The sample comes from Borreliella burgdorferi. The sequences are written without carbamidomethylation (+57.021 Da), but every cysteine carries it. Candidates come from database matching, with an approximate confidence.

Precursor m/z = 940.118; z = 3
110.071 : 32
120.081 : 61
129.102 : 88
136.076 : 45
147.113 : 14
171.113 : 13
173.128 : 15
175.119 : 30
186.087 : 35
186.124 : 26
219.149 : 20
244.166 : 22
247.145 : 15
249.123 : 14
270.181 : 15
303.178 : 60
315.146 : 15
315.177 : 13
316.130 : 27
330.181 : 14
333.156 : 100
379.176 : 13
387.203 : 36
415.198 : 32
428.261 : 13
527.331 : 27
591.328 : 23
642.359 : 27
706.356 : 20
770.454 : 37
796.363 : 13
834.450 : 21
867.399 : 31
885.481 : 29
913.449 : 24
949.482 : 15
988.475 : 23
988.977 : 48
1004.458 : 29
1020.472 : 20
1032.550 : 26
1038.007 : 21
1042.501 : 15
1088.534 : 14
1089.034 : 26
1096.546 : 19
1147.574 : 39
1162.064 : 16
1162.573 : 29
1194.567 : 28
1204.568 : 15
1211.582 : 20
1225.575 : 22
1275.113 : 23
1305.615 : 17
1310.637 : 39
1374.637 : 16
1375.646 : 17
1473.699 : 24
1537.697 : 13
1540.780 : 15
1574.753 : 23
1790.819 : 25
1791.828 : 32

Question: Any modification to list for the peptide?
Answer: Yes. To be listed: oxidation on M23.

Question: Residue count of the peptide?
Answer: Peptide length = 24 residues.

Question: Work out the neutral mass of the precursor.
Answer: (m/z − 1.00728) × 3 = 2817.332 Da.

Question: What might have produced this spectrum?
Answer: QGFVFTVGKSETYYDFDKDVIGM[Oxidation]R
Confidence: 99%

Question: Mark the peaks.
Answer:
120.081: immonium F
136.076: immonium Y
175.119: y1
186.087: b2
270.181: internal VIG
315.146: b3-H2O
315.177: y3-CH4SO
316.130: b3-NH3
333.156: b3
379.176: y3
415.198: b4-NH3
428.261: y4-CH4SO
527.331: y5-CH4SO
591.328: y5
642.359: y6-CH4SO
706.356: y6
770.454: y7-CH4SO
834.450: y7
885.481: y8-CH4SO
949.482: y8
988.475: y17-CH4SO^2
988.977: y17-CH4SO^2+i
1020.472: y17^2
1032.550: y9-CH4SO
1096.546: y9
1147.574: y10-CH4SO
1211.582: y10
1310.637: y11-CH4SO
1374.637: y11
1375.646: y11+i
1473.699: y12-CH4SO
1537.697: y12
1574.753: y13-CH4SO
1790.819: y15-CH4SO
1791.828: y15-CH4SO+i

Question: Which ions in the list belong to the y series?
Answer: y1, y3, y5, y6, y7, y8, y9, y10, y11, y12 and y17.

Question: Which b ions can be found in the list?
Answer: b2 and b3.